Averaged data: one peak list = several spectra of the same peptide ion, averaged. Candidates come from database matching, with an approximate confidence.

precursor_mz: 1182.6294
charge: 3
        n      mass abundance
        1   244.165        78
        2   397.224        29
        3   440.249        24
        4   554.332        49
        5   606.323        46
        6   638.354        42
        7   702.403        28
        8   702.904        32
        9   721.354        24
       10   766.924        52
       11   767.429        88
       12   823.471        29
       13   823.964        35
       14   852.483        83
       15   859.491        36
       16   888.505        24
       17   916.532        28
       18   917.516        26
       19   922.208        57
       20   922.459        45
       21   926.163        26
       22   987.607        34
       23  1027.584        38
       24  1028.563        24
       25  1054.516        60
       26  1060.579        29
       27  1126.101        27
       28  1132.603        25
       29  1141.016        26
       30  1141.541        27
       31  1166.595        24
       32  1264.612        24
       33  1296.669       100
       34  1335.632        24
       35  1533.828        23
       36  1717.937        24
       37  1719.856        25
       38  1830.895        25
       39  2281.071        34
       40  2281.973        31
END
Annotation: y2 (244.165) | b13++ (702.403) | b13++ isotope (702.904) | b14++ (766.924) | b14++ isotope (767.429) | b15++ (823.471) | b15++ isotope (823.964) | b9 (987.607) | y12 (1296.669)
Sequence: SLLRHPLAVSSLEELAN(deam)GTFLPAIGEIDELDPK, probability 60%; anything else, probability 40%

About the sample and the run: The sample was taken from Escherichia coli. Fragmentation was done with HCD.